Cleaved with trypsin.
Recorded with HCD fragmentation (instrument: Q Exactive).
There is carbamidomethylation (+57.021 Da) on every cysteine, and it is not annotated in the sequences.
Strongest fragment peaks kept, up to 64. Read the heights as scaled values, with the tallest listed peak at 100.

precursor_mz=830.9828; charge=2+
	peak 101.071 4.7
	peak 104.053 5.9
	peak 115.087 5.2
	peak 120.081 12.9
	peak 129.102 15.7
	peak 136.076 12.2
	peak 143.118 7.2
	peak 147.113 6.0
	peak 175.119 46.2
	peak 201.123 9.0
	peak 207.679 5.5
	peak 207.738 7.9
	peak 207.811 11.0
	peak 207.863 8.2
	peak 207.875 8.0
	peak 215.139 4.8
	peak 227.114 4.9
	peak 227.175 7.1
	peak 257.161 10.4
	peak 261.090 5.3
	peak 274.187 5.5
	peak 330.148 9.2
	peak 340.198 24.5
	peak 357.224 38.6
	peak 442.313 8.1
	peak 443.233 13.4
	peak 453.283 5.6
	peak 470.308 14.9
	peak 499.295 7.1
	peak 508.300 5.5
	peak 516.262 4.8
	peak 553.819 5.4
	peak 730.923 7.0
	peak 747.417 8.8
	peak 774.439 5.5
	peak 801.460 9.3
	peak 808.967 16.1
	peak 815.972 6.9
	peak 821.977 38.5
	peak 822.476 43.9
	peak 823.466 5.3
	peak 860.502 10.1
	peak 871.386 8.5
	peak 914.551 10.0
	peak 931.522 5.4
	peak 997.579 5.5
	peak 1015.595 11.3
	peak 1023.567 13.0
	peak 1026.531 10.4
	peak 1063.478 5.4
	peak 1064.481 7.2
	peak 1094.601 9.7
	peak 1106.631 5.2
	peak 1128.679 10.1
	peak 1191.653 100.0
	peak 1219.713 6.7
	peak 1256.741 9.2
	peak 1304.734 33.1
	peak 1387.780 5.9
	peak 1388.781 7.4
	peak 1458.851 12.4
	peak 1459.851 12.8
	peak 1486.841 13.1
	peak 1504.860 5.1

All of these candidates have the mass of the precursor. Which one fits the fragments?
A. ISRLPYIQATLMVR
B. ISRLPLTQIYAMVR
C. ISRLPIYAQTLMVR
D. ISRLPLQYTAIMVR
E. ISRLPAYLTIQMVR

Answer: E

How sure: secure
Identified fragments: imm(Q) (101.07), imm(M) (104.05), imm(Y) (136.08), y1 (175.12), b2 (201.12), internal-LT (215.14), y2-NH3 (257.16), y2 (274.19), b3-NH3 (340.20), b3 (357.22), a4 (442.31), b4-NH3 (453.28), b4 (470.31), b9-H2O(2+) (499.30), b9(2+) (508.30), y4-NH3 (516.26), y12(2+) (730.92), y6 (747.42), y13(2+) (774.44), b7 (801.46), prec-H2O(2+) (821.98), prec-H2O(2+) iso1 (822.48), y7 (860.50), b8 (914.55), b9-H2O (997.58), b9 (1015.60), y8 (1023.57), y9 (1094.60), b10 (1128.68), y10 (1191.65), b11 (1256.74), y11 (1304.73), b12 (1387.78), b12 iso1 (1388.78), a13 (1458.85), a13 iso1 (1459.85), b13 (1486.84)